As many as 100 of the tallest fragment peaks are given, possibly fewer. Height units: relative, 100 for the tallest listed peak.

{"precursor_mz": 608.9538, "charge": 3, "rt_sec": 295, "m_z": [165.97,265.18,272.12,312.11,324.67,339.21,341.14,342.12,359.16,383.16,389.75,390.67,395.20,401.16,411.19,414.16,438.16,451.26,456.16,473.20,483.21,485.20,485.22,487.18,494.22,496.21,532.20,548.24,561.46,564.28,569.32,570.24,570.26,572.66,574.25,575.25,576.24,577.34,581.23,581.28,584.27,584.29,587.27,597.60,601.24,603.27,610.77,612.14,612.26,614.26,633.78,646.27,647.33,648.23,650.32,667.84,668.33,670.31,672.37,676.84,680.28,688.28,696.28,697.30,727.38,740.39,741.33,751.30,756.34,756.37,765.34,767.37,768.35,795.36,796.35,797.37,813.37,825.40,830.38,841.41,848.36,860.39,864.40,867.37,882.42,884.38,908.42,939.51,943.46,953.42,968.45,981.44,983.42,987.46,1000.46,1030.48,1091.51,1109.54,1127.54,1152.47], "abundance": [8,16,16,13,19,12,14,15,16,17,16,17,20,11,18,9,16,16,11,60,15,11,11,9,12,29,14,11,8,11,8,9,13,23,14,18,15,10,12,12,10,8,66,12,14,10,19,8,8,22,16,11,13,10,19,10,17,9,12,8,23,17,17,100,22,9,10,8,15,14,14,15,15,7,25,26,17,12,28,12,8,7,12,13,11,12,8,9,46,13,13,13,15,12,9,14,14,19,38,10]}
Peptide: NKDDPQPSTDGTHVWK
Est. probability: 99%
Modifications: none; Molecular formula: C78H117N23O28; Monoisotopic mass: 1823.8438 Da; Precursor mass error: -2.3 ppm; Neutral mass: 1823.840 Da
Fragment annotation: 341.14 b(3)-NH3; 359.16 int(KDD); 395.20 int(GTHV); 401.16 int(PSTD); 473.20 b(4); 564.28 y(10)++; 569.32 y(4); 570.24 b(5); 603.27 parent-NH3+++; 667.84 y(12)-H2O++; 668.33 y(12)-NH3++; 676.84 y(12)++; 697.30 b(13)++; 727.38 y(6); 767.37 a(7); 795.36 b(7); 825.40 y(7)-NH3; 864.40 b(8)-H2O; 943.46 y(8); 983.42 b(9); 1030.48 y(9); 1109.54 y(10)-H2O; 1127.54 y(10)

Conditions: Digestion was done with trypsin.